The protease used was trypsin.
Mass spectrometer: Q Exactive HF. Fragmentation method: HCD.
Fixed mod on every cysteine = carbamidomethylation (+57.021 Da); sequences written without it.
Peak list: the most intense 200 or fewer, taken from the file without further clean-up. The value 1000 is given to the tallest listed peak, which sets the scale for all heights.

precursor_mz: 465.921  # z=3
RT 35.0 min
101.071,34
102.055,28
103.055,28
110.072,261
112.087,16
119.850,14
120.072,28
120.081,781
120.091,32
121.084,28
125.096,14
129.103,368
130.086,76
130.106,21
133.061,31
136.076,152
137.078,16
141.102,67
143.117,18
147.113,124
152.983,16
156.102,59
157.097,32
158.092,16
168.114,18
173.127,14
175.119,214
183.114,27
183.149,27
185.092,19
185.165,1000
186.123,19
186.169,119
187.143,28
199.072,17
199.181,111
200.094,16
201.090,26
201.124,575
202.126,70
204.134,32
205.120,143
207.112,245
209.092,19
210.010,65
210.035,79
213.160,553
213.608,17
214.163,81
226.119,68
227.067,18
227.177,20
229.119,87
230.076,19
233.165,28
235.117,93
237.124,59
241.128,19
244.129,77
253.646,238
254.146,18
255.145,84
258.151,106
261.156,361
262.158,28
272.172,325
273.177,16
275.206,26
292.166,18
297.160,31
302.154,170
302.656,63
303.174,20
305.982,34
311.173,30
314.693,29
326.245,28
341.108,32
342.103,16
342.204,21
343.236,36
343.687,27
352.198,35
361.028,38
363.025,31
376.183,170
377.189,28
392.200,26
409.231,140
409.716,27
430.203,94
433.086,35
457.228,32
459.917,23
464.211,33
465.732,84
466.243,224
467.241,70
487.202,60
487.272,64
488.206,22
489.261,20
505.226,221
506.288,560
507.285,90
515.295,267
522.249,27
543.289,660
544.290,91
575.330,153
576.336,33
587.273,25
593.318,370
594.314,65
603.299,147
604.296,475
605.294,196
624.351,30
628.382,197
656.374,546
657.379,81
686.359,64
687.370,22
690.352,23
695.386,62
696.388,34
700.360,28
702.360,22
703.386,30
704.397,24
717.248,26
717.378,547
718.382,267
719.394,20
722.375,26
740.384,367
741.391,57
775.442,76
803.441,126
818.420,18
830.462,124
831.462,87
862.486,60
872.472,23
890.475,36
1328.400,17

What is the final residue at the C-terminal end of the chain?
Arginine (R)

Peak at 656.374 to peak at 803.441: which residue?
Observed 147.067, residue mass 147.068, matched to phenylalanine (F).

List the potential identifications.
TRN[Deamidated]GIIFSPHPR (high, 95%)

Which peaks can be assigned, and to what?
120.081: imm(F)
543.289: b(5)
506.288: y(4)
656.374: b(6)
593.318: y(5)
740.384: y(6)
272.172: y(2)
515.295: a(5)
110.072: imm(H)
253.646: y(4)²⁺
175.119: y(1)
628.382: a(6)
205.120: y(3)²⁺
409.231: y(3)
803.441: b(7)
430.203: b(4)
544.290: b(5) isotope
255.145: y(2)-NH3
657.379: b(6) isotope
775.442: a(7)
741.391: y(6) isotope
890.475: b(8)
297.160: y(5)²⁺
121.084: imm(F) isotope
392.200: y(3)-NH3
722.375: y(6)-H2O
872.472: b(8)-H2O
459.917: precursor-H2O³⁺
489.261: y(4)-NH3
241.128: b(2)-NH3
254.146: y(4)²⁺ isotope
273.177: y(2) isotope
158.092: y(1)-NH3
112.087: imm(R-NH3)

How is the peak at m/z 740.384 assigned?
The identity of the m/z 740.384 peak is y(6): the last 6 residues (FSPHPR), charge 1+.

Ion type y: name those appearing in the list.
y1, y2, y3, y4, y5 and y6.

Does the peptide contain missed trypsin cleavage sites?
After R2; 1 in total.

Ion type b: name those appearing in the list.
b4, b5, b6, b7 and b8.